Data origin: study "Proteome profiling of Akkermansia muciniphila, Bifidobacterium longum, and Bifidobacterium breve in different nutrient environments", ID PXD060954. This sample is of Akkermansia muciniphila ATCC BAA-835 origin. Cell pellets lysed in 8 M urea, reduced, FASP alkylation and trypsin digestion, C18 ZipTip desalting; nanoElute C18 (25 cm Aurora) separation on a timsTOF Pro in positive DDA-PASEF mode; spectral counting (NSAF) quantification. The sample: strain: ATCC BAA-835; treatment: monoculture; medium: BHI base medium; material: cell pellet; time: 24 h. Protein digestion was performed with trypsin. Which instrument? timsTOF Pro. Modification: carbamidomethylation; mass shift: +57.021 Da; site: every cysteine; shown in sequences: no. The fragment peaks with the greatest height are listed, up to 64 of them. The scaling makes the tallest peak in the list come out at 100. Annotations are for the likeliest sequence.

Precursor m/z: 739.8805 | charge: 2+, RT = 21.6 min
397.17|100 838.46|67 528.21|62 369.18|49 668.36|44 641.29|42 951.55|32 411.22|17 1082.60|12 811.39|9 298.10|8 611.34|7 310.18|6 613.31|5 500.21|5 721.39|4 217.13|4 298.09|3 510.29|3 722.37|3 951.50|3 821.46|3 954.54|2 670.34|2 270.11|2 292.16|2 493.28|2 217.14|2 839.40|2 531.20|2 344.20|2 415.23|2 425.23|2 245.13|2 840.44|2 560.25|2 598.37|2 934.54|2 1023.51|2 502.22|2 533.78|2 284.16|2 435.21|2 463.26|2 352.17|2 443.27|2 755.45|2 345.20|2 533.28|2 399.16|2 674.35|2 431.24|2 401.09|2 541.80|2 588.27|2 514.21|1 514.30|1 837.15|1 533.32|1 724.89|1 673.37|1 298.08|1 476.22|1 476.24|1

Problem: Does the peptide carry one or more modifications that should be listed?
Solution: Yes. Modification list: cyclisation to pyroglutamate on the N-terminus.

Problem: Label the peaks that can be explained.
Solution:
292.16 y_2-H2O
298.10 b_3
310.18 y_2
369.18 a_4
397.17 b_4
411.22 y_3
415.23 int(MIVA)
500.21 a_5
510.29 y_4
528.21 b_5
533.28 y_10-NH3 2+
533.78 y_10-NH3 2+ iso1
541.80 y_10 2+
611.34 y_5
641.29 b_6
668.36 y_6
721.39 y_7-H2O
722.37 y_7-NH3
811.39 b_8
838.46 y_8
951.55 y_9
1082.60 y_10

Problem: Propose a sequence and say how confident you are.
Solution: [Gln->pyro-Glu]-QADVMIVAGTVTYK 0.99

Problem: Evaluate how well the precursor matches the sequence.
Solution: Calculated m/z 739.8816 implies an error of -1.5 ppm.

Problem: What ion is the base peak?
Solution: Ion b_4 is the peak at m/z 397.17: the first 4 residues (QADV), charge 1+.

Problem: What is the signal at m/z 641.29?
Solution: The peak at m/z 641.29 is the ion b_6, which here means the first 6 residues (QADVMI), charge 1+.